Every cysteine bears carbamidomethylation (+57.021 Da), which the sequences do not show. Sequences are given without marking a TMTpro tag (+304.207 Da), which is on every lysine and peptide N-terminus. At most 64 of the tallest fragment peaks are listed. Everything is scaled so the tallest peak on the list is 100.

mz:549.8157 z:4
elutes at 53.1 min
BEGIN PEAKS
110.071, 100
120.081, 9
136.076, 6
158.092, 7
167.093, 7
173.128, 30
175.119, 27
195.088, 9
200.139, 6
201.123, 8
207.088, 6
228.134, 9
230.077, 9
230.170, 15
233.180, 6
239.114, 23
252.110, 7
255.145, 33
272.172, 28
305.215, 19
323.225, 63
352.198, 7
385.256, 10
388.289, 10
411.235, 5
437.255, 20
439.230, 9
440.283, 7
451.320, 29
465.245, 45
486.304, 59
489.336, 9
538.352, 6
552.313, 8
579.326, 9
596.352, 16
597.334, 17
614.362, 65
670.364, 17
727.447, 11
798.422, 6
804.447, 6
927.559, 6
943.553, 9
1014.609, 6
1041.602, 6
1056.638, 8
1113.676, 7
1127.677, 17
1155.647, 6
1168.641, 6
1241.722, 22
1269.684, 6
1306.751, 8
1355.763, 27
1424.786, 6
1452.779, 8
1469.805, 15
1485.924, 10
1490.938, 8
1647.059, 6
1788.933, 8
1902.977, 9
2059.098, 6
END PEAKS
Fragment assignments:
| m/z | ion |
|---|---|
| 110.071 | imm. H |
| 614.362 | y5 |
| 486.304 | y4 |
| 255.145 | y2-NH3 |
| 173.128 | internal LS-CO |
| 272.172 | y2 |
| 175.119 | y1 |
| 1355.763 | b10 |
| 239.114 | internal TH |
| 1241.722 | b9 |
| 305.215 | tag ion |
| 597.334 | y5-NH3 |
| 1127.677 | b8 |
| 596.352 | y5-H2O |
| 1469.805 | b11 |
| 727.447 | y6 |
| 385.256 | y3 |
| 943.553 | b6 |
| 439.230 | internal THLS |
| 228.134 | internal NL |
| 201.123 | internal LS |
| 1452.779 | b11-NH3 |
| 1056.638 | b7 |
| 352.198 | internal LTH |
| 158.092 | y1-NH3 |
| 200.139 | internal NL-CO |
ID: SLTHLSLANNNLQTLPR
Match confidence: very strong
Other possibilities: none
Precursor error: -0.5 ppm; Intensity explained: 58%; Bond coverage: 11 of 16; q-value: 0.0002

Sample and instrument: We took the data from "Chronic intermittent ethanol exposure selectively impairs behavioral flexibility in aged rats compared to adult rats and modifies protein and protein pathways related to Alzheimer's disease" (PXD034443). This sample is of Rattus norvegicus origin. Conditions of this sample: material: hippocampus; time: young adult (8 weeks old at start); tmt mix: ethanol gavage and water gavage rats; fraction: 12. Digestion enzyme: trypsin. The instrument used was Q Exactive HF.